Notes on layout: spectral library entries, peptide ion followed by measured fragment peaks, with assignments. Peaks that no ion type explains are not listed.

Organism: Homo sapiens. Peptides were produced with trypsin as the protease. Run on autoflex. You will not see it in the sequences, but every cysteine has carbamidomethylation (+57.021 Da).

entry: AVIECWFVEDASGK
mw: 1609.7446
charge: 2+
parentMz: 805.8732
mass: [204.134,291.164,385.242,403.164,413.240,477.226,573.264,589.243,606.273,664.284,687.338,705.338,720.824,759.345,852.406,1038.483,1198.517,1327.571]
y: [9,14,8,10,14,15,15,19,62,11,8,54,36,24,100,62,55,22]
annotation: ["y2","y3","a4","internal IEC","b4","y5","b5","y6-NH3","y6","y11(2+)","y7-H2O","y7","y12(2+)","b6","y8","y9","y10","y11"]
Match confidence: high